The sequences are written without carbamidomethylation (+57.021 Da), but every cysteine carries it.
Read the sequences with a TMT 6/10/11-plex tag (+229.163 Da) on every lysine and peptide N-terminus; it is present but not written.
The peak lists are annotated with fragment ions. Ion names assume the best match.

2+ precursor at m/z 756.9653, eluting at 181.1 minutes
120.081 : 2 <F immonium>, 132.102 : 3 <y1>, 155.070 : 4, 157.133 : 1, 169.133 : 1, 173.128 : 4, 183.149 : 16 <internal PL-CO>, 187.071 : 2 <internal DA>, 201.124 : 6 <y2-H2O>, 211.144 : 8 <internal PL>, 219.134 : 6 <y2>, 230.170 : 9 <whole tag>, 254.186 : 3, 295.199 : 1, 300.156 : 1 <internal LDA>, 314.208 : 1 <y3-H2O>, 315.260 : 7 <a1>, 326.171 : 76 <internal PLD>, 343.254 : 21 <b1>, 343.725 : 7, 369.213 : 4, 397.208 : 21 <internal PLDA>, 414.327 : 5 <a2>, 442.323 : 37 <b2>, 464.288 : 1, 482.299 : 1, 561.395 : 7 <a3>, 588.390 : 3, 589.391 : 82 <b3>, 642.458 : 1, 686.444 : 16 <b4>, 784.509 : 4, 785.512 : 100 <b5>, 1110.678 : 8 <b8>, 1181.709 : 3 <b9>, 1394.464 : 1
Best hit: LVFPVPLDALSL
Match probability: 99%
Lower-ranked matches: none in contention
Modifications: only the fixed ones
Formula: C71[13C]4H122N13[15N]O18
Monoisotopic mass: 1511.9166 Da
Precursor mass error: -0.4 ppm
Bonds covered: 9 of 11

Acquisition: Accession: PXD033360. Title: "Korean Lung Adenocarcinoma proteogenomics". In terms of species, the sample is from Homo sapiens. Sample details: material: lung tissue; clinical group: never-smoker lung adenocarcinoma without EGFR or ALK alteration; extract: tryptic peptides, high-pH reversed-phase fraction, global proteome; fraction: 3. Proteolysis: trypsin. Tandem mass spectra were obtained on Q Exactive by means of HCD fragmentation.